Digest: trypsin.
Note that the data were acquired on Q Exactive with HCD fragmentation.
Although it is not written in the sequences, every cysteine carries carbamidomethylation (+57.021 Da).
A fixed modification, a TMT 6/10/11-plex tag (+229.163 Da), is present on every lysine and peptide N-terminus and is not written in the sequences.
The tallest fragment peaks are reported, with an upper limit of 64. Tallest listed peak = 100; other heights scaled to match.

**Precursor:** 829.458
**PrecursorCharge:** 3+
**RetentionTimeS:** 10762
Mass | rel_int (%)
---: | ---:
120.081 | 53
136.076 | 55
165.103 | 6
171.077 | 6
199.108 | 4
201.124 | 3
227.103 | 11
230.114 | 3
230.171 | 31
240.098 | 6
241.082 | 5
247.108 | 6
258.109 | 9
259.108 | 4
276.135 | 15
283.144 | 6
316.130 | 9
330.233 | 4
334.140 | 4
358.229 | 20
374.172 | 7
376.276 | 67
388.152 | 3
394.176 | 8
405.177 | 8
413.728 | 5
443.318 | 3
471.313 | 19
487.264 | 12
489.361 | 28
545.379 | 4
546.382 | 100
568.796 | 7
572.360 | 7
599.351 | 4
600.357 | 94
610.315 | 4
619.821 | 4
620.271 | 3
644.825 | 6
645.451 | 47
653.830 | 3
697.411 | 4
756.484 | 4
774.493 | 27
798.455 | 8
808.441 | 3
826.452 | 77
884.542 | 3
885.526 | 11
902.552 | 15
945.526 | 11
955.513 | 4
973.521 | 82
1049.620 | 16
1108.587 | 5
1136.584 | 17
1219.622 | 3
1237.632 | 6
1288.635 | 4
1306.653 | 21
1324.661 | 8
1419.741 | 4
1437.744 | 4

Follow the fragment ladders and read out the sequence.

The precursor at m/z 829.458 with charge 3+ has a neutral mass of 2485.352 Da.

Reading the y ions from the C-terminus, with water plus a proton (19.018) as the start:
y1 376.276: +357.258 = K(+229.16)
y2 489.361: +113.085 = L/I
y3 546.382: +57.021 = G
y4 645.451: +99.069 = V
y5 774.493: +129.042 = E
y6 902.552: +128.059 = Q
y7 1049.620: +147.068 = F
From the final y ion to the whole peptide (MH+): 1436.74 = an unread stretch

b series from the N-terminal end, starting value H+ (1.007):
b1 358.229: +357.222 = Q with the terminal +229.16
b2 471.313: +113.084 = L/I
b3 600.357: +129.044 = E
b4 697.411: +97.054 = P
b5 826.452: +129.041 = E
b6 973.521: +147.069 = F
b7 1136.584: +163.063 = Y
b8 1237.632: +101.048 = T
b9 1324.661: +87.029 = S
b10 1437.744: +113.083 = L/I

For the matched peptide, QLEPEFYTSLFQEVGLK, the calculated mass is 2485.351 Da. Caveat: nothing in these steps tells L from I.

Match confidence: very high
Peak assignments:
120.081  immonium F
136.076  immonium Y
199.108  internal EP-CO
201.124  internal SL
227.103  internal EP
230.114  internal QE-CO
230.171  whole tag
240.098  internal QE-H2O
258.109  internal QE
276.135  internal FQ
330.233  a1
358.229  b1
374.172  internal PEF
376.276  y1
405.177  internal FQE
443.318  a2
471.313  b2
489.361  y2
546.382  y3
572.360  a3
600.357  b3
645.451  y4
697.411  b4
756.484  y5-H2O
774.493  y5
798.455  a5
808.441  b5-H2O
826.452  b5
884.542  y6-H2O
885.526  y6-NH3
902.552  y6
945.526  a6
955.513  b6-H2O
973.521  b6
1049.620  y7
1108.587  a7
1136.584  b7
1219.622  b8-H2O
1237.632  b8
1306.653  b9-H2O
1324.661  b9
1419.741  b10-H2O
1437.744  b10